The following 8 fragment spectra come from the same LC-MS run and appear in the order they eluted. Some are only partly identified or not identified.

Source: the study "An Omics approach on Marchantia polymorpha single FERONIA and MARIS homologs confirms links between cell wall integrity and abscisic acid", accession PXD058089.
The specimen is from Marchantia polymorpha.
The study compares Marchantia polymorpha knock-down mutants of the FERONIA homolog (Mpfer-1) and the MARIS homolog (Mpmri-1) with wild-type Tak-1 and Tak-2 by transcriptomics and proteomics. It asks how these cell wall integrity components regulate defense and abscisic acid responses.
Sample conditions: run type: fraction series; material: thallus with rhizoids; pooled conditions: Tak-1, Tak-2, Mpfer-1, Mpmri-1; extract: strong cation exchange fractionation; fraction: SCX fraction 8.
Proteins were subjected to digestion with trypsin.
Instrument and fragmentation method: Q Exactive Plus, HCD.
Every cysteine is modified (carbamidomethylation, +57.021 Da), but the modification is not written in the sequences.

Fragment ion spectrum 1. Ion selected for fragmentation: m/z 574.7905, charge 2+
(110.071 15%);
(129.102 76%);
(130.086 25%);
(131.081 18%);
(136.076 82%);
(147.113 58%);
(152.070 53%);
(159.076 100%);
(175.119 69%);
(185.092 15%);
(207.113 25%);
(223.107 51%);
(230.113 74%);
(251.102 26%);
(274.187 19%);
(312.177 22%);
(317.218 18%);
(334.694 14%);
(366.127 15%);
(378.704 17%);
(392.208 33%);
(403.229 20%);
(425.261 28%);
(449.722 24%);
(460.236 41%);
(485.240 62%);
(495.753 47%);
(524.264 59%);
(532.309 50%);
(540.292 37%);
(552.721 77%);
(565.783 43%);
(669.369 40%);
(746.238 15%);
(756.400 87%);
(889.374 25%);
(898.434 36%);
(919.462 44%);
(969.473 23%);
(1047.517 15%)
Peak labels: 147.113 y(1)+ +K; 317.218 y(3)+ +GI; 532.309 y(5)+ +SQ; 669.369 y(6)+ +H; 756.400 y(7)+ +S; 378.704 y(7)++; 919.462 y(8)+ +Y; 460.236 y(8)++; 495.753 y(9)++ +A; 1047.517 y(10)+ +G; 524.264 y(10)++; 159.076 b(2)+ +TG; 230.113 b(3)+ +A; 889.374 b(9)+; 129.102 y(1)-H2O+; 130.086 y(1)-NH3+; 131.081 a(2)+; 565.783 prec-H2O++; 223.107 internal YS-CO; 251.102 internal YS; 110.071 imm. H; 136.076 imm. Y
Best candidate: TGAYSHSQGIK
Probability: 99%

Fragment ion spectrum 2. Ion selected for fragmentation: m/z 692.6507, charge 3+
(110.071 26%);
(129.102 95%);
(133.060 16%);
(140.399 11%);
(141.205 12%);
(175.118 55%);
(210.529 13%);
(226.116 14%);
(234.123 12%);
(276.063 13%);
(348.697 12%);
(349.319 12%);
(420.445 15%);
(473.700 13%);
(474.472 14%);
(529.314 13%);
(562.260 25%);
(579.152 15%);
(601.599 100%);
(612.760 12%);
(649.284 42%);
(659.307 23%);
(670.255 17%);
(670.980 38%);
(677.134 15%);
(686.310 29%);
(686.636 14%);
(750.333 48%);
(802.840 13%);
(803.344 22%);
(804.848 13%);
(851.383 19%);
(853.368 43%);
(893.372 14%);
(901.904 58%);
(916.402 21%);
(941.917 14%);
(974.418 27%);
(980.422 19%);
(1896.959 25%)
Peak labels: 175.118 y(1)+ +R; 562.260 y(5)+; 649.284 y(6)+ +S; 750.333 y(7)+ +T; 851.383 y(8)+ +T; 980.422 y(9)+ +E; 802.840 y(14)++; 916.402 y(16)++ +NL; 226.116 b(2)-H2O+; 941.917 b(17)-H2O++; 670.980 prec-CH4SO+++; 686.310 prec-H2O+++; 686.636 prec-NH3+++; 803.344 y(14)++ isotope
Best candidate: KDNLYKDAM[+15.9949]ETTSQSGDR via the M+1 peak
Probability: 90%

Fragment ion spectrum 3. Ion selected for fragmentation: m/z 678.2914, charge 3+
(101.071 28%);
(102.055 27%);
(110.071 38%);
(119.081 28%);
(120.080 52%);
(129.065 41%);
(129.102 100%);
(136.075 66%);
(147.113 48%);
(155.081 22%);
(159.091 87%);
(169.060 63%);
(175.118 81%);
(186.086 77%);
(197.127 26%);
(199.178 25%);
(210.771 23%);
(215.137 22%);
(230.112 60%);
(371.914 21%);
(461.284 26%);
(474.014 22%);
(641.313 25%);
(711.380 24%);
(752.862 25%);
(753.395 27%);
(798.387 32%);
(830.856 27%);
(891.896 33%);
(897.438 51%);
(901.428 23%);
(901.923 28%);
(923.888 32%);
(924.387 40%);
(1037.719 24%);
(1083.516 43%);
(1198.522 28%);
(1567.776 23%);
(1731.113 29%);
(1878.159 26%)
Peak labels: 175.118 y(1)+ +R; 461.284 y(4)+ +TGK; 711.380 y(6)+ +SY; 897.438 y(8)+ +GE; 1083.516 y(9)+ +W; 830.856 y(13)++; 923.888 y(15)++ +GE; 186.086 b(2)+ +GQ; 169.060 b(2)-NH3+; 101.071 imm. Q; 102.055 imm. E; 136.075 imm. Y; 159.091 imm. W; 924.387 y(15)++ isotope
Best candidate: GQGEWM[+15.9949]EDWGESYTGKR via the M+1 peak
Probability: 75%
Lower-ranked matches: GQGEW[+15.9949]MEDWGESYTGKR via the M+1 peak [15%]

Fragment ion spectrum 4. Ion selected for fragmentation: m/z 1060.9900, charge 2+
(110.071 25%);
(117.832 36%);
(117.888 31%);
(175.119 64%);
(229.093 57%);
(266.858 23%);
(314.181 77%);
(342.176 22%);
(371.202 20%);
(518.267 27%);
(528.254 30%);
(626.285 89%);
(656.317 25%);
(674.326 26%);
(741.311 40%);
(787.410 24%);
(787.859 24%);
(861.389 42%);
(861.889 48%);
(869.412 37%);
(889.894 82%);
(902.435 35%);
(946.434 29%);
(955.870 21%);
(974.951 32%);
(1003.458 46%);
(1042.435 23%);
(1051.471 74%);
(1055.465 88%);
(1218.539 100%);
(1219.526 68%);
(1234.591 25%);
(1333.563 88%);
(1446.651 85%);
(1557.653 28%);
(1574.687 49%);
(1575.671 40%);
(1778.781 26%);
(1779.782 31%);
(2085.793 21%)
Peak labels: 175.119 y(1)+ +R; 626.285 y(5)+; 741.311 y(6)+ +D; 869.412 y(7)+ +K; 1055.465 y(9)+ +GE; 1218.539 y(10)+ +Y; 1333.563 y(11)+ +D; 1446.651 y(12)+ +L; 1574.687 y(13)+ +Q; 787.859 y(13)++; 861.389 y(14)++ +F; 1778.781 y(15)+ +G; 889.894 y(15)++; 946.434 y(16)++ +I; 974.951 y(17)++ +G; 1003.458 y(18)++ +G; 229.093 b(4)+; 342.176 b(5)+ +I; 674.326 b(8)+ +GFQ; 787.410 b(9)+ +L; 902.435 b(10)+ +D; 1557.653 y(13)-NH3+; 528.254 b(7)-H2O+; 656.317 b(8)-H2O+; 314.181 a(5)+; 1051.471 prec-H2O++; 861.889 y(14)++ isotope; 1779.782 y(15)+ isotope
Best candidate: GGGGIGFQLDYGEKDSSYNR via the M+1 peak
Probability: 99%

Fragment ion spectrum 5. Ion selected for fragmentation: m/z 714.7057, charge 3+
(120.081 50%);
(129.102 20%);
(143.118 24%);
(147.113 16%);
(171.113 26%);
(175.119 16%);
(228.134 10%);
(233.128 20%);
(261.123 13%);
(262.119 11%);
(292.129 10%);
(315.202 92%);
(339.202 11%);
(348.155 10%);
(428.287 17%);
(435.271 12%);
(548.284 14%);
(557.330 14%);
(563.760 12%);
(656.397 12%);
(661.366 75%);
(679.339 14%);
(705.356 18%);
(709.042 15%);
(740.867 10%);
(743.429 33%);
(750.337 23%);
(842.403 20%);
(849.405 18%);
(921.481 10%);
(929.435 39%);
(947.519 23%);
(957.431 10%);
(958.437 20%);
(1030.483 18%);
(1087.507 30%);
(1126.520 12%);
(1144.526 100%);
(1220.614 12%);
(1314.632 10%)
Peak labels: 147.113 y(1)+ +K; 315.202 y(3)+ +PA; 428.287 y(4)+ +I; 557.330 y(5)+ +E; 656.397 y(6)+ +V; 743.429 y(7)+ +S; 947.519 y(9)+ +GF; 1220.614 y(12)+ +SGE; 740.867 y(14)++ +PY; 548.284 b(5)+; 661.366 b(6)+ +I; 921.481 b(8)+ +PY; 129.102 y(1)-H2O+; 120.081 b(2)-H2O++; 233.128 internal PY-CO; 261.123 internal PY; 292.129 internal SGF; 348.155 internal PYS
Best candidate: KQSGFIPYSGEGFSVEIPAK via the M+1 peak
Probability: 99%

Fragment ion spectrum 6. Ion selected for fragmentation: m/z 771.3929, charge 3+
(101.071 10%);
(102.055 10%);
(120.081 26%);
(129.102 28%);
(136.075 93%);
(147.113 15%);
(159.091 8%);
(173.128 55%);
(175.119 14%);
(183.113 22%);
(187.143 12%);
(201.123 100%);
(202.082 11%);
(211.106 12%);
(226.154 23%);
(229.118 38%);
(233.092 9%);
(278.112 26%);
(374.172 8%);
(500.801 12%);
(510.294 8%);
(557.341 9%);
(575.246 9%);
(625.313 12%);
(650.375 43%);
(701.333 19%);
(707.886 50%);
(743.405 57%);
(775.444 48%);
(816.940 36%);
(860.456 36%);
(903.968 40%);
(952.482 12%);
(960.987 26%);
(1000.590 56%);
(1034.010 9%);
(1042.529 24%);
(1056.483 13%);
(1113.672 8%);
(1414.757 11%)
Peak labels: 175.119 y(1)+ +R; 775.444 y(7)+; 1000.590 y(9)+ +PK; 500.801 y(9)++; 1113.672 y(10)+ +L; 557.341 y(10)++; 650.375 y(12)++ +GE; 1414.757 y(13)+ +N[+0.9840]; 707.886 y(13)++; 743.405 y(14)++ +A; 816.940 y(15)++ +F; 860.456 y(16)++ +S; 903.968 y(17)++ +S; 960.987 y(18)++ +N; 1042.529 y(19)++ +Y; 229.118 b(2)+ +EV; 952.482 b(18)++; 1034.010 y(19)-NH3++; 211.106 b(2)-H2O+; 374.172 b(3)-H2O+; 575.246 b(5)-H2O+; 102.055 a(1)+; 201.123 a(2)+; 202.082 internal NS; 226.154 internal PK; 278.112 internal YN; 120.081 imm. F; 136.075 imm. Y
Best candidate: EVYNSSFAN[+0.9840]GELPKPGLVFSR
Probability: 99%

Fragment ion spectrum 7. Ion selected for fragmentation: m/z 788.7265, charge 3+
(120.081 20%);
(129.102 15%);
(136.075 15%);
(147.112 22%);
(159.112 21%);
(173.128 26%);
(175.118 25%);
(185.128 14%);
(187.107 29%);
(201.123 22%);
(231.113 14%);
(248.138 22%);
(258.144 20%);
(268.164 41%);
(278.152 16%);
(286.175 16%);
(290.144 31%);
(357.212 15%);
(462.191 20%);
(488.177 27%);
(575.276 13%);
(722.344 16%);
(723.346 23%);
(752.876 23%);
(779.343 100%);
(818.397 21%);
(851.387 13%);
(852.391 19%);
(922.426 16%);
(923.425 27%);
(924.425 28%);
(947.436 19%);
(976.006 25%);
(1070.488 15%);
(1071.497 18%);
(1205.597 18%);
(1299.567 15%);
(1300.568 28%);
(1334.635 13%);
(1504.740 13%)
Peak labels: 147.112 y(1)+ +K; 278.152 y(2)+ +M; 1205.597 y(10)+; 1334.635 y(11)+ +E; 1504.740 y(13)+ +GL; 752.876 y(13)++; 818.397 y(14)++ +M; 947.436 y(16)++ +EE; 187.107 b(2)+ +VS; 286.175 b(3)+ +V; 357.212 b(4)+ +A; 129.102 y(1)-H2O+; 268.164 b(3)-H2O+; 159.112 a(2)+; 258.144 internal SVA; 136.075 imm. Y
Best candidate: VSVALEEMGLEYNAHTIDIMK via the M+1 peak
Probability: 99%

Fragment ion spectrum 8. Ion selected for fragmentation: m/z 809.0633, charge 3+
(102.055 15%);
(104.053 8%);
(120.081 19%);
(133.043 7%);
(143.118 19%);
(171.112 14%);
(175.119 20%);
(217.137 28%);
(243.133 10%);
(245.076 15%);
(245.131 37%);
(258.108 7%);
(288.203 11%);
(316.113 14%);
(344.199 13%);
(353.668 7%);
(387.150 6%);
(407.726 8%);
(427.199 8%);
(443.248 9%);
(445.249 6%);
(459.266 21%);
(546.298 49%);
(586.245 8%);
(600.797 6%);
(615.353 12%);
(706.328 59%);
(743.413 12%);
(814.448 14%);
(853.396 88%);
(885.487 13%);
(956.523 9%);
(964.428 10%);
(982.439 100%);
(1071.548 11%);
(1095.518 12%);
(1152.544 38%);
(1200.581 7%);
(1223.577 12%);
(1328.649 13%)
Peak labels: 175.119 y(1)+ +R; 288.203 y(2)+ +I; 459.266 y(4)+ +GN; 546.298 y(5)+ +S; 706.328 y(6)+ +C; 353.668 y(6)++; 853.396 y(7)+ +F; 427.199 y(7)++; 982.439 y(8)+ +E; 1095.518 y(9)+ +I; 1152.544 y(10)+ +G; 1223.577 y(11)+ +A; 245.131 b(2)+ +ML; 344.199 b(3)+ +V; 445.249 b(4)+ +T; 615.353 b(6)+ +GL; 743.413 b(7)+ +Q; 814.448 b(8)+ +A; 885.487 b(9)+ +A; 956.523 b(10)+ +A; 1071.548 b(11)+ +D; 1200.581 b(12)+ +E; 1328.649 b(14)+ +AG; 964.428 y(8)-H2O+; 217.137 a(2)+; 143.118 internal GL-CO; 171.112 internal GL; 243.133 internal IE; 245.076 internal DE; 258.108 internal AAD; 316.113 internal ADE; 387.150 internal AADE; 102.055 imm. E; 104.053 imm. M; 120.081 imm. F; 133.043 imm. C(cam)
Best candidate: MLVTGLQAAADEAGIEFCSGNIR via the M+2 peak
Probability: 99%